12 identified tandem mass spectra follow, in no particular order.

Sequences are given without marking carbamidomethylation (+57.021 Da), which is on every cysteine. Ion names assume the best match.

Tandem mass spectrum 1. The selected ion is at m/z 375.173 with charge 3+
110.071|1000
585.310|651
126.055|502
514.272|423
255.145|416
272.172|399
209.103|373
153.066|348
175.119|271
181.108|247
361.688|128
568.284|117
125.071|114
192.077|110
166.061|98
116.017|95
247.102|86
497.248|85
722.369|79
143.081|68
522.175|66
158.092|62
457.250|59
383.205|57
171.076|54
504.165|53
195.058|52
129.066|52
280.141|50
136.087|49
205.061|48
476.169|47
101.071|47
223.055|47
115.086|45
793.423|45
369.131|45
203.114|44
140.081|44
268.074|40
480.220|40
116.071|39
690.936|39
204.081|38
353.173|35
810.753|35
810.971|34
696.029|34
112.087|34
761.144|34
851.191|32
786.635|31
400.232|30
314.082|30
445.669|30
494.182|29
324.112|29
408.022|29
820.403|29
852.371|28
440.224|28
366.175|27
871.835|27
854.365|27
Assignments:
* 175.119 = y1
* 272.172 = y2
* 400.232 = y3
* 457.250 = y4
* 514.272 = y5
* 585.310 = y6
* 722.369 = y7
* 361.688 = y7^2
* 171.076 = b1
* 158.092 = y1-17
* 255.145 = y2-17
* 383.205 = y3-17
* 440.224 = y4-17
* 497.248 = y5-17
* 568.284 = y6-17
* 353.173 = y7-17^2
* 314.082 = b2-17
* 522.175 = b4-17
* 143.081 = a1
* 129.066 = int AG
* 181.108 = int AH-28
* 209.103 = int AH
* 280.141 = int AHA
* 369.131 = int CAH
* 101.071 = Imm-Q
* 110.071 = Imm-H
* 112.087 = Imm-R-17
Possible peptides: {"[+42.0106]-QCAHAGGQPR": "confident"}
Chemical formula: C44H70N18O15S
Organism: Homo sapiens

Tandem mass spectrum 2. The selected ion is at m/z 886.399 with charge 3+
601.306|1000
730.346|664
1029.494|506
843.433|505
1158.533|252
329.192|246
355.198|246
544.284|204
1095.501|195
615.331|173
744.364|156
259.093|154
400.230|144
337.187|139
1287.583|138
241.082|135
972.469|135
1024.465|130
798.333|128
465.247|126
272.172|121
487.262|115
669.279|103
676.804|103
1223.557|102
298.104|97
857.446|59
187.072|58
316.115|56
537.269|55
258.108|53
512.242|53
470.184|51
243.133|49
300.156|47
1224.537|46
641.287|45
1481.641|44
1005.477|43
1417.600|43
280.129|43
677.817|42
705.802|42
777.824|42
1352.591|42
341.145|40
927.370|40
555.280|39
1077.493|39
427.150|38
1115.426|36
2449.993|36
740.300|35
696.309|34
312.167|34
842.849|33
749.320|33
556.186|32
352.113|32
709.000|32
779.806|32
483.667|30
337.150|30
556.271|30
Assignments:
* 272.172 = y2
* 329.192 = y3
* 400.230 = y4
* 487.262 = y5
* 544.284 = y6
* 601.306 = y7
* 730.346 = y8
* 843.433 = y9
* 972.469 = y10
* 1029.494 = y11
* 1158.533 = y12
* 1287.583 = y13
* 842.849 = b17^2
* 312.167 = y3-17
* 1352.591 = b14-17
* 187.072 = int AD
* 241.082 = int EE-18
* 243.133 = int EL
* 258.108 = int QE
* 259.093 = int EE
* 298.104 = int ADE-18
* 300.156 = int GEL
* 316.115 = int ADE
* 341.145 = int PGAD
* 470.184 = int PGADE
Possible peptides: {"MASPGKPGADEAQEEEGELEGGSAGPR at M+1": "fairly confident"}
Chemical formula: C107H170N32O45S
Organism: Homo sapiens

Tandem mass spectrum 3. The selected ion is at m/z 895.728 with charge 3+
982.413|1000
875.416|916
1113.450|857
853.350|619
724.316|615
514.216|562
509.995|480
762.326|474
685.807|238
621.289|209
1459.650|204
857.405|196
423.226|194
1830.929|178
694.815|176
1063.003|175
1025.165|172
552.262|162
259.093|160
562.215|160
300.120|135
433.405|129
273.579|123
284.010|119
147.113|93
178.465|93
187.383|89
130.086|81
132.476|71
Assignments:
* 147.113 = y1
* 423.226 = y3
* 552.262 = y4
* 724.316 = y6
* 853.350 = y7
* 982.413 = y8
* 1113.450 = y9
* 762.326 = b7
* 875.416 = b8
* 1459.650 = b14
* 130.086 = y1-17
* 857.405 = b8-18
* 259.093 = int EE
* 300.120 = int PDS
* 514.216 = int PGTEE
* 562.215 = int PDSFD
Possible peptides: {"IPDSFDSLPGTEEALMEEGDEFEK": "fairly confident"}
Chemical formula: C116H173N25O46S
Organism: Homo sapiens

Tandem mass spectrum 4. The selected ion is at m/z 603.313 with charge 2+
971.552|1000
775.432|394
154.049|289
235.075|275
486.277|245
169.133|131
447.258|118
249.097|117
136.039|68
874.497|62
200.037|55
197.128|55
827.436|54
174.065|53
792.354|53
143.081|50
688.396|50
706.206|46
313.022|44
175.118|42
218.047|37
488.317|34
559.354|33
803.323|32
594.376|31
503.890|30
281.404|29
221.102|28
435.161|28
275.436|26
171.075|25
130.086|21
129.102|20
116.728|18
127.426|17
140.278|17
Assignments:
* 175.118 = y1
* 488.317 = y4
* 559.354 = y5
* 688.396 = y6
* 775.432 = y7
* 874.497 = y8
* 971.552 = y9
* 486.277 = y9^2
* 235.075 = b2
* 171.075 = b2-64
* 169.133 = int PV-28
* 197.128 = int PV
Possible peptides: {"SM[+15.9949]PVSEASLIR": "confident"}
Chemical formula: C50H88N14O18S
Organism: Homo sapiens

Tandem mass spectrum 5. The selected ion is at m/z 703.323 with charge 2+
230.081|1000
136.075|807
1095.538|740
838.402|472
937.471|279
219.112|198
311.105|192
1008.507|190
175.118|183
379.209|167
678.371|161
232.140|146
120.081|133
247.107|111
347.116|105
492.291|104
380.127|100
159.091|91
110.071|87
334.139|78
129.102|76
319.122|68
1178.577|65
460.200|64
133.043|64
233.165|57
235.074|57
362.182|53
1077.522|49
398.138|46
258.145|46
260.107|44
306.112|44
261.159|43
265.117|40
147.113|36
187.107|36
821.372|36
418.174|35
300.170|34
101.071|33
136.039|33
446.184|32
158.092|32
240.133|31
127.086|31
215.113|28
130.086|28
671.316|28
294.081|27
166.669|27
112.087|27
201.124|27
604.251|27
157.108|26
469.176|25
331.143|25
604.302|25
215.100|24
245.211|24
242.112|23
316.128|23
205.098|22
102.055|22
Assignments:
* 175.118 = y1
* 232.140 = y2
* 379.209 = y3
* 492.291 = y4
* 678.371 = y5
* 838.402 = y6
* 937.471 = y7
* 1008.507 = y8
* 1095.538 = y9
* 311.105 = b2
* 398.138 = b3
* 469.176 = b4
* 157.108 = y1-18
* 158.092 = y1-17
* 215.113 = y2-17
* 362.182 = y3-17
* 821.372 = y6-17
* 1077.522 = y9-18
* 1178.577 = y10-64
* 247.107 = b2-64
* 334.139 = b3-64
* 380.127 = b3-18
* 205.098 = int FG
* 233.165 = int LF-28
* 235.074 = int M[+15.9949]S
* 240.133 = int SAV-18
* 258.145 = int SAV
* 260.107 = int VC
* 261.159 = int LF
* 300.170 = int WL
* 306.112 = int M[+15.9949]SA
* 319.122 = int CW-28
* 331.143 = int AVC
* 347.116 = int CW
* 418.174 = int SAVC
* 446.184 = int VCW
* 460.200 = int CWL
* 112.087 = Imm-R-17
* 120.081 = Imm-F
* 133.043 = Imm-C(cam)
* 136.075 = Imm-Y
* 159.091 = Imm-W
Possible peptides: {"YM[+15.9949]SAVCWLFGR": "confident"}
Chemical formula: C64H92N16O16S2
Organism: Homo sapiens

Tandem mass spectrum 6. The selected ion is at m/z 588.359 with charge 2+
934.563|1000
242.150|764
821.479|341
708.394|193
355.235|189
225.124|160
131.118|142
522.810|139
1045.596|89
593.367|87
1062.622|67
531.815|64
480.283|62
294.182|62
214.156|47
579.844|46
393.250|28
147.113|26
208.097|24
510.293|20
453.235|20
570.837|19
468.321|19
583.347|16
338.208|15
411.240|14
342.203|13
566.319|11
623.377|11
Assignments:
* 147.113 = y1
* 294.182 = y2
* 393.250 = y3
* 480.283 = y4
* 593.367 = y5
* 708.394 = y6
* 821.479 = y7
* 411.240 = y7^2
* 934.563 = y8
* 1062.622 = y9
* 531.815 = y9^2
* 242.150 = b2
* 355.235 = b3
* 468.321 = b4
* 583.347 = b5
* 1045.596 = y9-17
* 522.810 = y9-18^2
* 225.124 = b2-17
* 338.208 = b3-17
* 566.319 = b5-17
* 214.156 = a2
* 579.844 = prec-17^2
* 342.203 = int LLD
Possible peptides: {"IQLLDLSVFK": "confident"}
Chemical formula: C56H94N12O15
Organism: Homo sapiens

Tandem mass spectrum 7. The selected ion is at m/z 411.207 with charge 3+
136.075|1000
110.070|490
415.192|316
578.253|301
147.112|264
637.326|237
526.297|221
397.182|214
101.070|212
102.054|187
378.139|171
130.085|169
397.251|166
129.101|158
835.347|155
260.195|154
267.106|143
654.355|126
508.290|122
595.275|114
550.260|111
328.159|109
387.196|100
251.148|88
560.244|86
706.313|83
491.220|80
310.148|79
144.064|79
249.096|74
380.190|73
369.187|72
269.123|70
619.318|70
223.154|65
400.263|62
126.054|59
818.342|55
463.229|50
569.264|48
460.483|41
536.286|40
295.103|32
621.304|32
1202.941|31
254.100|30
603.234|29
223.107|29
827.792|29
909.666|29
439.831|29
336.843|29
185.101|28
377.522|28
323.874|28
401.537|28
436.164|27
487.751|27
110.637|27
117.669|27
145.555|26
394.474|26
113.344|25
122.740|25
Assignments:
* 147.112 = y1
* 260.195 = y2
* 397.251 = y3
* 526.297 = y4
* 654.355 = y5
* 328.159 = b2
* 415.192 = b3
* 578.253 = b4
* 706.313 = b5
* 835.347 = b6
* 129.101 = y1-18
* 130.085 = y1-17
* 508.290 = y4-18
* 637.326 = y5-17
* 310.148 = b2-18
* 397.182 = b3-18
* 560.244 = b4-18
* 144.064 = a1
* 387.196 = a3
* 550.260 = a4
* 223.154 = int HL-28
* 249.096 = int EH-18
* 251.148 = int HL
* 267.106 = int EH
* 380.190 = int EHL
* 101.070 = Imm-Q
* 102.054 = Imm-E
* 110.070 = Imm-H
* 136.075 = Imm-Y
Possible peptides: {"[+42.0106]-ERSYQEHLK": "confident"}
Chemical formula: C53H82N16O18
Organism: Homo sapiens

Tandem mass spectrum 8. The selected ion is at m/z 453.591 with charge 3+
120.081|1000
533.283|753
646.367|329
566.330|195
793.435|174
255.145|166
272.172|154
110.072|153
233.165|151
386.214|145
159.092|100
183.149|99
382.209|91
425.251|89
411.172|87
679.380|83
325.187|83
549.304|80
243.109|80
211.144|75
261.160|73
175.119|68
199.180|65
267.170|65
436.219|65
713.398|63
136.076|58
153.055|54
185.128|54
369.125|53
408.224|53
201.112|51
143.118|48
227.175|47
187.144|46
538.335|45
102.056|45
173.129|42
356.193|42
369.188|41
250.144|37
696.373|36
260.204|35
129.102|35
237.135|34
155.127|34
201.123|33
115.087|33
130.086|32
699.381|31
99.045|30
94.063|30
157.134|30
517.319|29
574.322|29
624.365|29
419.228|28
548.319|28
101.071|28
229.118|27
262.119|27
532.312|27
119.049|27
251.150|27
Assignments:
* 175.119 = y1
* 272.172 = y2
* 386.214 = y3
* 533.283 = y4
* 646.367 = y5
* 793.435 = y6
* 211.144 = b2
* 325.187 = b3
* 382.209 = b4
* 566.330 = b6
* 713.398 = b7
* 255.145 = y2-17
* 369.188 = y3-17
* 436.219 = b5-17
* 548.319 = b6-18
* 549.304 = b6-17
* 696.373 = b7-17
* 183.149 = a2
* 538.335 = a6
* 157.134 = int AI-28
* 185.128 = int AI
* 233.165 = int IF-28
* 243.109 = int NGA
* 261.160 = int IF
* 262.119 = int FN
* 356.193 = int INGA
* 120.081 = Imm-F
Possible peptides: {"PINGAIFIFNPR": "confident"}
Chemical formula: C65H99N17O15
Organism: Homo sapiens

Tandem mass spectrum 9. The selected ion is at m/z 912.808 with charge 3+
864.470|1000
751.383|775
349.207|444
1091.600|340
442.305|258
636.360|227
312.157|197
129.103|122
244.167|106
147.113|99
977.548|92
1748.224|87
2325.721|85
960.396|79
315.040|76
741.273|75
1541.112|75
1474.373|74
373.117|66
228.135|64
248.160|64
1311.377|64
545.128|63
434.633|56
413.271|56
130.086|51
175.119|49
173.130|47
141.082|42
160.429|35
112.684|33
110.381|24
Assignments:
* 147.113 = y1
* 248.160 = y2
* 349.207 = y3
* 636.360 = y6
* 751.383 = y7
* 864.470 = y8
* 977.548 = y9
* 1091.600 = y10
* 442.305 = b4
* 129.103 = y1-18
* 130.086 = y1-17
* 228.135 = int LN
* 312.157 = int PVD
Possible peptides: {"KISIPVDISDSDMMLNIIN[+0.9840]SSITTK": "fairly confident"}
Chemical formula: C117H202N28O42S2
Organism: Homo sapiens

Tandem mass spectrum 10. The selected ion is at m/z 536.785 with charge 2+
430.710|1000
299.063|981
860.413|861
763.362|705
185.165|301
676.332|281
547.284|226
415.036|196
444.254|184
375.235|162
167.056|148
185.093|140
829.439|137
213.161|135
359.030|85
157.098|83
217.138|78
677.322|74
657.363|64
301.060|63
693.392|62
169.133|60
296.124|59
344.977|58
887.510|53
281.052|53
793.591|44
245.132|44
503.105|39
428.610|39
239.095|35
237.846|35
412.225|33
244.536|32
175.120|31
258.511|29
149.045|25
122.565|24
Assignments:
* 175.120 = y1
* 375.235 = y3
* 547.284 = y5
* 676.332 = y6
* 763.362 = y7
* 860.413 = y8
* 430.710 = y8^2
* 213.161 = b2
* 185.165 = a2
* 157.098 = int PS-28
* 185.093 = int PS
Possible peptides: {"LVPSQ[+0.9840]GDSIR": "confident"}
Chemical formula: C45H77N13O17
Organism: Homo sapiens

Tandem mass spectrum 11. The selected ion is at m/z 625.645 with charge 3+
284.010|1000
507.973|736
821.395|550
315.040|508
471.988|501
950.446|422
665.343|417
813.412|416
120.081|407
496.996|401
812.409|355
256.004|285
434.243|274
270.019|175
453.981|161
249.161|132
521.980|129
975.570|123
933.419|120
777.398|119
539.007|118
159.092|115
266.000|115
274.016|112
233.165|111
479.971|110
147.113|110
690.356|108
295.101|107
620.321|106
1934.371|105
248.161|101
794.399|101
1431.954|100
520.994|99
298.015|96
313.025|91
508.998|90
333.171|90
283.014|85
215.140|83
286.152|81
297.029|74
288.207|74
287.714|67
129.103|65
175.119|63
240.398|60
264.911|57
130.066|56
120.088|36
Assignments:
* 147.113 = y1
* 248.161 = y2
* 434.243 = y3
* 620.321 = y4
* 821.395 = y6
* 950.446 = y7
* 286.152 = b2
* 665.343 = b5
* 333.171 = b5^2
* 812.409 = b6
* 129.103 = y1-18
* 933.419 = y7-17
* 794.399 = b6-18
* 120.081 = Imm-F
* 159.092 = Imm-W
Possible peptides: {"ERHLEFIENSWWTK": "confident"}
Chemical formula: C87H123N23O24
Organism: Homo sapiens

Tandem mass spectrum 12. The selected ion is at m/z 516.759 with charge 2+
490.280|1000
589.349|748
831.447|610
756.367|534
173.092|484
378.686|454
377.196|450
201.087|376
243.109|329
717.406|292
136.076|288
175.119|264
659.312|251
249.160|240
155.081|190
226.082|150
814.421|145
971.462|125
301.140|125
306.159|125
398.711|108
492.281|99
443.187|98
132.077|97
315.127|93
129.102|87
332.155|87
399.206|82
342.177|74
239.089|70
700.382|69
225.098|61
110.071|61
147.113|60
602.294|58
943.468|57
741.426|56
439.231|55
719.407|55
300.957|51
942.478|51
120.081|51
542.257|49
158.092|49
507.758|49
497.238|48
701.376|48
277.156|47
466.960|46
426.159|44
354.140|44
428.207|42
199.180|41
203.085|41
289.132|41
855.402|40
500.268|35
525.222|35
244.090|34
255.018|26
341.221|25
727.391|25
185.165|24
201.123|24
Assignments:
* 175.119 = y1
* 306.159 = y2
* 377.196 = y3
* 490.280 = y4
* 589.349 = y5
* 717.406 = y6
* 831.447 = y7
* 201.087 = b2
* 315.127 = b3
* 443.187 = b4
* 542.257 = b5
* 158.092 = y1-17
* 289.132 = y2-17
* 700.382 = y6-17
* 814.421 = y7-17
* 942.478 = y8-18
* 943.468 = y8-17
* 426.159 = b4-17
* 173.092 = a2
* 507.758 = prec-17^2
* 203.085 = int AM
* 243.109 = int NQ
* 342.177 = int NQV
Possible peptides: {"AENQVLAMR at M+1": "fairly confident"}
Chemical formula: C42H74N14O14S
Organism: Homo sapiens

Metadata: organism=Homo sapiens. Digestion: trypsin. Fragmentation = HCD.